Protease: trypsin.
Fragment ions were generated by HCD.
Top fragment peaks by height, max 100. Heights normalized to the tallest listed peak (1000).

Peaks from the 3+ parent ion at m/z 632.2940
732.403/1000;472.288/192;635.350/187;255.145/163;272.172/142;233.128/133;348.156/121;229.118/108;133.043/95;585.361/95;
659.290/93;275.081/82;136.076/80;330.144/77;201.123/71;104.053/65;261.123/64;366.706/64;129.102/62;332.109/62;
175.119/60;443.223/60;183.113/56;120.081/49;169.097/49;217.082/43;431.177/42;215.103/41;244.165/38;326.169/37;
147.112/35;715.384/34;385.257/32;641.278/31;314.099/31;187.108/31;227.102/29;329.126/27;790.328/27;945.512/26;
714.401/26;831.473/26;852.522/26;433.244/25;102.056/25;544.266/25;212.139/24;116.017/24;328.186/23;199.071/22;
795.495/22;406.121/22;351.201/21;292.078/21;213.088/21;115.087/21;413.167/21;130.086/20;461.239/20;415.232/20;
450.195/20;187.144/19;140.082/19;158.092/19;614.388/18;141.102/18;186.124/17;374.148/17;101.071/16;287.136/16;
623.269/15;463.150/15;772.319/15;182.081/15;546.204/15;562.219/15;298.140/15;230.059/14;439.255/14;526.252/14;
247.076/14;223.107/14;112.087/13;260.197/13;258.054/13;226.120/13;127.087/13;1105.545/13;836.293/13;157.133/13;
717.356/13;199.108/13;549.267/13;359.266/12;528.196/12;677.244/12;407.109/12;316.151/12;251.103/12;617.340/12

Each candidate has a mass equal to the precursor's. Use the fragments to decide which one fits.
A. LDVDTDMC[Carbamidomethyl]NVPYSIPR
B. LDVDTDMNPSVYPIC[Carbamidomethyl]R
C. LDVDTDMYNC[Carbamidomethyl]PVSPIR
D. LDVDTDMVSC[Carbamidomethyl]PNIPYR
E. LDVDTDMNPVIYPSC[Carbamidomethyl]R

A
The number of matched b and y ions is 15 for A, 7 for B, 9 for C, 7 for D and 7 for E.

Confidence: almost certain, 99%
Peak labels: 732.40 = y6, 472.29 = y4, 635.35 = y5, 255.15 = y2-NH3, 272.17 = y2, 233.13 = internal-PY-CO, 348.16 = internal-PYS, 229.12 = b2, 133.04 = C(cam) immonium, 659.29 = b6, 275.08 = internal-C[Carbamidomethyl]N, 136.08 = Y immonium, 330.14 = internal-PYS-H2O, 201.12 = a2, 104.05 = M immonium, 261.12 = internal-PY, 366.71 = y6^2+, 332.11 = internal-DTD, 175.12 = y1, 217.08 = internal-DT, 431.18 = internal-DVDT, 215.10 = internal-DV, 715.38 = y6-NH3, 385.26 = y3, 641.28 = b6-H2O, 314.10 = internal-DTD-H2O, 187.11 = internal-DV-CO, 790.33 = b7, 945.51 = y8, 831.47 = y7, 544.27 = b5, 328.19 = b3, 199.07 = internal-DT-H2O, 406.12 = internal-MC[Carbamidomethyl]N, 292.08 = internal-MC[Carbamidomethyl], 461.24 = internal-PYSI, 158.09 = y1-NH3, 374.15 = internal-C[Carbamidomethyl]NV, 463.15 = internal-DTDM, 772.32 = b7-H2O, 298.14 = internal-VDT-H2O, 526.25 = b5-H2O, 247.08 = internal-DM, 223.11 = internal-YS-CO, 112.09 = R-NH3 immonium, 1105.55 = y9, 316.15 = internal-VDT, 251.10 = internal-YS, 617.34 = y5-H2O